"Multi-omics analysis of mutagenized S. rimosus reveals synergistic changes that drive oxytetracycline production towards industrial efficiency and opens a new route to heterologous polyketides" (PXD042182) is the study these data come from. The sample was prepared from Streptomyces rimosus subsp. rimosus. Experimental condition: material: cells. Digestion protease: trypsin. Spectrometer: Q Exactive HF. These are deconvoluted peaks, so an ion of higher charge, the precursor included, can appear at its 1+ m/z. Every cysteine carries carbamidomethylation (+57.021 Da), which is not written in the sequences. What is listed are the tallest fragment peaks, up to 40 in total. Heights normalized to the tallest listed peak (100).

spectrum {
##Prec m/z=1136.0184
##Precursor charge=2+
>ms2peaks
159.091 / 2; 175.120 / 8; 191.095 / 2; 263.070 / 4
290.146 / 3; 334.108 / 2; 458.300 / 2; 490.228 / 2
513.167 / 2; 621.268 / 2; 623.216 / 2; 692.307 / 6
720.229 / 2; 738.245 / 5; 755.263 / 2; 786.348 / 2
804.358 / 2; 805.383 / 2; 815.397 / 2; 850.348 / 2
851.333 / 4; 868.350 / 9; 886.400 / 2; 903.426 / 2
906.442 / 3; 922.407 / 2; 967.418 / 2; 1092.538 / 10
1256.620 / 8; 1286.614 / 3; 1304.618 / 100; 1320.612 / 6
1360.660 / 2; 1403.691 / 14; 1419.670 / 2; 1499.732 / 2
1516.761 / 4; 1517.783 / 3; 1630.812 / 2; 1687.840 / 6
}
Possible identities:
* SYM(+15.99)DAGNLVPDSVTIAMAEDR 99%
Error: +1.2 ppm
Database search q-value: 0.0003
Protein match: Adenylate kinase (adk, A0ABY3Z3L6)
Position in protein: 51-71
Precursor neutral mass: 2270.022 Da
Residues whose order the peaks leave open: S1-D4, P10-D11, S12-V13, A18-E19
Matched peaks: 175.12 y1, 263.07 M(+15.99)D internal, 290.15 y2, 334.11 M(+15.99)DA internal, 490.23 y4, 513.17 b4, 621.27 y5, 623.22 b6-H2O, 692.31 y6, 738.25 b7-NH3, 755.26 b7, 804.36 b8-CH4SO, 805.38 y7, 850.35 b8-H2O, 851.33 b8-NH3, 868.35 b8, 903.43 b9-CH4SO, 906.44 y8, 967.42 b9, 1092.54 y10, 1286.61 y12-H2O, 1304.62 y12, 1403.69 y13, 1499.73 y14-NH3, 1516.76 y14, 1630.81 y15, 1687.84 y16